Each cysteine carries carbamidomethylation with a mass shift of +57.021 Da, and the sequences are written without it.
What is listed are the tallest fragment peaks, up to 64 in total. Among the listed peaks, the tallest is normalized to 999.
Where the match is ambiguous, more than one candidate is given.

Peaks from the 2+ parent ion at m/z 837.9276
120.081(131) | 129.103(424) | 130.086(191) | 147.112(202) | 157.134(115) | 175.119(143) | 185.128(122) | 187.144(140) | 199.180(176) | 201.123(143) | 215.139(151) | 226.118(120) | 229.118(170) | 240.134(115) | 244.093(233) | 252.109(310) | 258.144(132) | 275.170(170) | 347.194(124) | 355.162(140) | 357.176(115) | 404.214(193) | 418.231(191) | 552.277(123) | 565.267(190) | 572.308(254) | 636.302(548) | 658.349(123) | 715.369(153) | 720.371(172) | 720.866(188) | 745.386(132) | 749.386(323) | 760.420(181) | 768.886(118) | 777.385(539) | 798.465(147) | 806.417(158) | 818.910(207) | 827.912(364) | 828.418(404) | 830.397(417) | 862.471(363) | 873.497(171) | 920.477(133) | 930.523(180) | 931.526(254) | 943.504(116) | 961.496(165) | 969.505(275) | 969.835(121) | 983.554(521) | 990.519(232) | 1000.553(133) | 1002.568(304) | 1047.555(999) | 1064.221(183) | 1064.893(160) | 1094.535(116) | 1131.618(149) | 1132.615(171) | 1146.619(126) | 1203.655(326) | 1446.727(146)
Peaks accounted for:
- 129.103: y1-H2O
- 130.086: y1-NH3
- 147.112: y1
- 201.123: a2
- 229.118: b2
- 258.144: y2-H2O
- 347.194: y3
- 357.176: b3
- 418.231: y4
- 565.267: y5
- 572.308: y6-CH4SO
- 636.302: y6
- 749.386: y7
- 862.471: y8
- 983.554: y10-CH4SO
- 990.519: y9
- 1047.555: y10
- 1146.619: y11
- 1203.655: y12
- 1446.727: y14
Sequences that fit:
  LDQDGVGQLIAM[+15.9949]AAEK (prob. 99%)
Elemental formula: C70H119N19O26S
Calculated mass: 1673.8294 Da
Precursor error: +6.7 ppm
Intensity explained: 41%
Bond coverage: 13 of 15
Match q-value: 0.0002
Order taken from the database: L1-D2, A14-E15

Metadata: Species listed for the study: Anaerostipes caccae and Pseudoramibacter alactolyticus. Conditions of this sample: material: cells; time: mid-exponential phase. The protease used was trypsin. Instrument: Q Exactive; fragmentation: HCD.